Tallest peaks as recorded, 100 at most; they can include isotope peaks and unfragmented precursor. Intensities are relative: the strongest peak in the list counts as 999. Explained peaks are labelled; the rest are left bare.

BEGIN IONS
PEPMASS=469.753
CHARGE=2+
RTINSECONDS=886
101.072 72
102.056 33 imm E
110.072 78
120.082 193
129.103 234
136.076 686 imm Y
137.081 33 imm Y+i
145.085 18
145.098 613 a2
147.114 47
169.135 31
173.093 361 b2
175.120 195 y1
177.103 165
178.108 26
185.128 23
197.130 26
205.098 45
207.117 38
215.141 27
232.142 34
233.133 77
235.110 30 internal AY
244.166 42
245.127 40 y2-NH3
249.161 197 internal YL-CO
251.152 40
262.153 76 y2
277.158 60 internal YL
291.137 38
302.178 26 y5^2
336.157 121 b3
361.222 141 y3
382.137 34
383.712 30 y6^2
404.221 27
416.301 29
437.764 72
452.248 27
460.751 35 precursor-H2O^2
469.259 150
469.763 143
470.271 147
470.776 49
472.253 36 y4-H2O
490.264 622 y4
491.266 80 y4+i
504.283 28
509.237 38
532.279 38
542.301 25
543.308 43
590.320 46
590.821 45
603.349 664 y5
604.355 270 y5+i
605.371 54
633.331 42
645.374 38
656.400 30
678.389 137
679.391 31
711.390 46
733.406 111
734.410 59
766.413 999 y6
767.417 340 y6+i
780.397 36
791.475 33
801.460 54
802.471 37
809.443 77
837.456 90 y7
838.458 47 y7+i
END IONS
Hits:
* TAYLEVSR (prob. 99%)
Monoisotopic mass: 937.4869 Da; Taxon: Acididesulfobacillus acetoxydans

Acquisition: This one is from Acididesulfobacillus acetoxydans. Protein cleavage by trypsin. Spectra were recorded on Orbitrap Exploris 480 using HCD fragmentation.